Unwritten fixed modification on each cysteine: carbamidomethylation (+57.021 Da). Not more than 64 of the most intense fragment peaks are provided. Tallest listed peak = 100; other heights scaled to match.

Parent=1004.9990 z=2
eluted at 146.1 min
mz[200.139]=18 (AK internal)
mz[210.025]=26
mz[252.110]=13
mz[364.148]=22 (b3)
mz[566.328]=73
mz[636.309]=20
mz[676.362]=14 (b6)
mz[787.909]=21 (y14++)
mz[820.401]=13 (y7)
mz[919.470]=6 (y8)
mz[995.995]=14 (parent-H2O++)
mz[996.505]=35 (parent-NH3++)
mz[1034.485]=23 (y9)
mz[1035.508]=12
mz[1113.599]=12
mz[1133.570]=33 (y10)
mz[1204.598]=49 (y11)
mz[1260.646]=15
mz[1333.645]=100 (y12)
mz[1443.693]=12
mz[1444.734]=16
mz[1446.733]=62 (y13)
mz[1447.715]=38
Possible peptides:
- EYAAKIEAVDVTVEQGMR (almost certain, 99%)
Calculated monoisotopic mass: 2007.9935 Da
Precursor error: -5.0 ppm
Bond coverage: 9 of 17
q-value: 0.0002
From protein: Phosphomethylpyrimidine synthase (thiC, Q88DA5)
Protein's organism: Pseudomonas putida

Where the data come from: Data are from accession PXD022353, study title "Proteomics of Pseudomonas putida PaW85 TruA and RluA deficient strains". The sample derives from Pseudomonas putida KT2440. Sample conditions: strain: PaW85 (KT2440 isogenic); material: whole cells; genotype: wild type; medium: M9 glucose + casamino acids; time: mid-log phase. Cleavage enzyme: trypsin. Data were collected on LTQ Orbitrap XL.